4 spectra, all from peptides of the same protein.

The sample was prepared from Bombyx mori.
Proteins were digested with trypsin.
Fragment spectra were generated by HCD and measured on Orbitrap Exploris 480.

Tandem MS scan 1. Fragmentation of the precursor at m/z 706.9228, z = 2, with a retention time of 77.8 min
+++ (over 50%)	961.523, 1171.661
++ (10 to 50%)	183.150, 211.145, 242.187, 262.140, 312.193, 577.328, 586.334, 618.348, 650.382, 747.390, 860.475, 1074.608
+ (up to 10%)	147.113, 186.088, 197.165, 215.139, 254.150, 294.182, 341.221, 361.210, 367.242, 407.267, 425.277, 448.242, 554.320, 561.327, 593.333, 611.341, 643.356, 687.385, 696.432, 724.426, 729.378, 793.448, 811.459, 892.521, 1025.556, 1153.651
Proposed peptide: IKPLTIEGLSVDK - firm
What each peak is: y_11+ (1171.661), y_9+ (961.523), int PL-CO (183.150), y_11++ (586.334), int PL (211.145), y_7+ (747.390), y_6+ (618.348), y_10+ (1074.608), y_8+ (860.475), b_2+ (242.187), int PLT (312.193), y_11-H2O++ (577.328), y_12++ (650.382), y_2+ (262.140), y_4+ (448.242), y_1+ (147.113), int PLT-H2O (294.182), y_11-H2O+ (1153.651), int PLTIE (554.320), y_7-H2O+ (729.378), int PLTIEG (611.341), int PLTI (425.277), int LT (215.139), y_5+ (561.327), y_3+ (361.210)

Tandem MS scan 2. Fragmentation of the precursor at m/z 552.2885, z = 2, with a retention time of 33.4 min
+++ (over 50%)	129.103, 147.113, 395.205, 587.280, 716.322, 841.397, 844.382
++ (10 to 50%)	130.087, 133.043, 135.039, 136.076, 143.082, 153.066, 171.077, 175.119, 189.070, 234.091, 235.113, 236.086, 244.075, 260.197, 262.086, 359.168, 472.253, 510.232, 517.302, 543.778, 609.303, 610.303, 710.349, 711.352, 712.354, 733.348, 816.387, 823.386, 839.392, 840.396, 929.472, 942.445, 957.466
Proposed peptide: RSDLDEQLK - firm
What each peak is: b_7+ (844.382), y_1+ (147.113), b_5+ (587.280), b_6+ (716.322), y_1-H2O+ (129.103), y_1-NH3+ (130.087), a_8+ (929.472), y_2+ (260.197), b_8+ (957.466), b_3+ (359.168), a_7+ (816.387), parent-NH3++ (543.778), b_4+ (472.253), y_4+ (517.302)
Likely interfering peptide: C(cam)TETVDGYR, charge 2, m/z 550.74; its peaks: y_1+ (175.119), b_2+ (262.086), y_3+ (395.205), y_4+ (510.232), y_5+ (609.303), y_6+ (710.349), y_7+ (839.392)

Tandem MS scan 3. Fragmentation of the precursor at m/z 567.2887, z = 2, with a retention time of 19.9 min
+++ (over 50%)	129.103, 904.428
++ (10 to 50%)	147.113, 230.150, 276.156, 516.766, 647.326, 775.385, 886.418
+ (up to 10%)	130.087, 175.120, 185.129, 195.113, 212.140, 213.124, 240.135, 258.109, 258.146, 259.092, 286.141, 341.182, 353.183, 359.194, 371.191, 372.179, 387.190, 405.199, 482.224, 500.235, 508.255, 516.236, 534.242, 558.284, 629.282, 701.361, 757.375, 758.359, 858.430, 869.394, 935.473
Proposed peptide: TKEQLEEEK - firm
What each peak is: y_1-H2O+ (129.103), y_7+ (904.428), b_2+ (230.150), y_8++ (516.766), y_1+ (147.113), y_6+ (775.385), y_2+ (276.156), y_7-H2O+ (886.418), y_5+ (647.326), y_2-H2O+ (258.146), y_4+ (534.242), y_6-NH3+ (758.359), b_3+ (359.194), y_1-NH3+ (130.087), y_3+ (405.199), y_3-H2O+ (387.190), b_2-H2O+ (212.140), y_6-H2O+ (757.375), int EQ (258.109), b_3-H2O+ (341.182), parent-H2O++ (558.284), int EE (259.092), int EQL-H2O (353.183), b_2-NH3+ (213.124), y_8-NH3++ (508.255), int EQL (371.191), y_4-H2O+ (516.236), int EQLE (500.235), b_7+ (858.430), int LEE (372.179)

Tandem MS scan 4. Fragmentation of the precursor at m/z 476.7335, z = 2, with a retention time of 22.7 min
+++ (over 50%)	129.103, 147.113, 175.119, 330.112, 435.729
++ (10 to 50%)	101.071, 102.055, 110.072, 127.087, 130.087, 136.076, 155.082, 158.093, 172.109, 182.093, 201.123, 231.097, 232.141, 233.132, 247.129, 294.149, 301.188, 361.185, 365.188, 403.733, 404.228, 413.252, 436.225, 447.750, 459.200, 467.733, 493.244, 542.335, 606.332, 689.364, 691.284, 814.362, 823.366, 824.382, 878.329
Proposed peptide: QAM(ox)LQAM(ox)K - firm
What each peak is: y_1-H2O+ (129.103), b_3-NH3+ (330.112), y_1+ (147.113), y_3+ (365.188), parent-H2O++ (467.733), y_1-NH3+ (130.087), a_1+ (101.071), y_5+ (606.332), y_4+ (493.244), y_2+ (294.149), a_2+ (172.109), y_4++ (247.129), y_5-CH4SO+ (542.335), y_3-CH4SO+ (301.188), b_2-H2O+ (182.093)

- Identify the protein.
  Troponin T (692913, A0A8R2C620).

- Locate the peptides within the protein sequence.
  RSDLDEQLK (49-57), QAMLQAMK (133-140), TKEQLEEEK (170-178), IKPLTIEGLSVDK (186-198).

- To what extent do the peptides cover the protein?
  39 out of 389 residues (10%).